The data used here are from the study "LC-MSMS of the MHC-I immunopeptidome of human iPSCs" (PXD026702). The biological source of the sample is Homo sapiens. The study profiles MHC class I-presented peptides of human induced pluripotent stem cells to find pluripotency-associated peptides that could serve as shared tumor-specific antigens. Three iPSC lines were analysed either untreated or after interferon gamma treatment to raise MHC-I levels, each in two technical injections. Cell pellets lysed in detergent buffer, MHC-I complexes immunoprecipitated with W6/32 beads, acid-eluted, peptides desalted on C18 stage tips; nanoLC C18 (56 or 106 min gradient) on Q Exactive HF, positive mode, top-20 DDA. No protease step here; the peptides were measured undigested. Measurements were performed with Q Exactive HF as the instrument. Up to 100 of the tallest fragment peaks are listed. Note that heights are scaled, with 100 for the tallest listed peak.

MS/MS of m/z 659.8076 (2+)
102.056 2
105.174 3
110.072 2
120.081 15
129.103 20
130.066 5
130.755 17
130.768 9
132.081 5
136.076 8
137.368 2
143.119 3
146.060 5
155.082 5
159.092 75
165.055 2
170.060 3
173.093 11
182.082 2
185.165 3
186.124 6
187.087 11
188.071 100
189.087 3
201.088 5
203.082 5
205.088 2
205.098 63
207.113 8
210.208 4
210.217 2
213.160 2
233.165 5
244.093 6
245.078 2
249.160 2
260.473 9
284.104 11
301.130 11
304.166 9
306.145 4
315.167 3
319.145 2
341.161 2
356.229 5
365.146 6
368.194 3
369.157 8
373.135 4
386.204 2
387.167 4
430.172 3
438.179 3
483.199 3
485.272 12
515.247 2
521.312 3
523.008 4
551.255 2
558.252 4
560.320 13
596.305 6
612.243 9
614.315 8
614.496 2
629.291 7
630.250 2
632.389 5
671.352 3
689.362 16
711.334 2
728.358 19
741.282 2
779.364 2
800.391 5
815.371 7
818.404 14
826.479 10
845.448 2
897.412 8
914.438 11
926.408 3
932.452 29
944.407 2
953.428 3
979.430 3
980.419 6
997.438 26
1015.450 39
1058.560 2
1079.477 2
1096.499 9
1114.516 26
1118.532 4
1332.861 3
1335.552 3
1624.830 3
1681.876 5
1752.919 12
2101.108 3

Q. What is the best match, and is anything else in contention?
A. EAWNEEGKAVW
How sure: firm, 99%

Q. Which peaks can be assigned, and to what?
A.
102.056: a1
159.092: W immonium
173.093: a2
186.124: int GK
187.087: y1-H2O
201.088: b2
205.098: y1
244.093: int NE
301.130: int WN
304.166: y2
315.167: int EGK
356.229: int GKAV
369.157: b3-H2O
373.135: int NEE
386.204: int EGKA
387.167: b3
430.172: int WNE
483.199: b4-H2O
551.255: y9-NH3^2+
560.320: y5
612.243: b5-H2O
630.250: b5
671.352: y6-H2O
689.362: y6
741.282: b6-H2O
800.391: y7-H2O
818.404: y7
914.438: y8-H2O
926.408: b8-H2O
932.452: y8
944.407: b8
997.438: b9-H2O
1015.450: b9
1096.499: b10-H2O
1114.516: b10
1118.532: y9

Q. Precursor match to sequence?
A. The error is +1.3 ppm relative to the theoretical m/z of 659.8068.

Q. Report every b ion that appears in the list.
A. b2, b3, b5, b8, b9 and b10.

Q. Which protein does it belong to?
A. Acetoacetyl-CoA synthetase (AACS, Q86V21), residues 469 to 479.